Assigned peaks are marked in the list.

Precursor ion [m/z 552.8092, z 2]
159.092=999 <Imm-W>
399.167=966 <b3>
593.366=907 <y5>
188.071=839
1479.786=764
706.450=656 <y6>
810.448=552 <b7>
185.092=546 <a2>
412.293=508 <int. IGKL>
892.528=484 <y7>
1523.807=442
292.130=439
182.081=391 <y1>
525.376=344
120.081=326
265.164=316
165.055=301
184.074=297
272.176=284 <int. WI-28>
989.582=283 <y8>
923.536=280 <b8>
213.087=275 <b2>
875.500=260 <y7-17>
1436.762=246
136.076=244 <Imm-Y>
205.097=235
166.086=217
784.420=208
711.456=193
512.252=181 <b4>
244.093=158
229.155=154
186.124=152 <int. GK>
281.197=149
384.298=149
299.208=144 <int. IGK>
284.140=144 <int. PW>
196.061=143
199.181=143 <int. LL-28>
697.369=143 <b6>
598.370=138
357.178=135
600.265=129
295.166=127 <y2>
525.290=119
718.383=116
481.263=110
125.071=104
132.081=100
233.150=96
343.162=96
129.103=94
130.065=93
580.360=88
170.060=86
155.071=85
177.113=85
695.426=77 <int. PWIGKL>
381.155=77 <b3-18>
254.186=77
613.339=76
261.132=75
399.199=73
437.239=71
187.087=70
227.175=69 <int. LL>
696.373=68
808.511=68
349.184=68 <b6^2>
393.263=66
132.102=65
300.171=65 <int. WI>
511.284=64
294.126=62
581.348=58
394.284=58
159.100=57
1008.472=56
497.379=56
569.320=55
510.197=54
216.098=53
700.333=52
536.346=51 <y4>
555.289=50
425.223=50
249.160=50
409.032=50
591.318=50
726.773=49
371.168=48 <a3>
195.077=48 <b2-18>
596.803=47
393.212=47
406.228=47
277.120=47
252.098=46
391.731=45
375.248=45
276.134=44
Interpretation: DPWIGKLLY, near certain, 99%
Molecular formula: C55H81N11O13; Calculated mass: 1103.6015 Da; Taxon: Homo sapiens

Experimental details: The sample originates from Homo sapiens. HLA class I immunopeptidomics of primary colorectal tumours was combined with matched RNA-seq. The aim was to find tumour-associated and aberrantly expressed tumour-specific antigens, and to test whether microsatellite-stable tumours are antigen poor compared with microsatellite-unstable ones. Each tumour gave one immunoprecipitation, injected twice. Sample conditions: material: primary tumor tissue (sigmoid colon); clinical group: colon adenocarcinoma; extract: HLA class I peptides (W6/32 immunoprecipitation). Which protease was used? None; the peptides were measured undigested. Spectra from Orbitrap Ascend.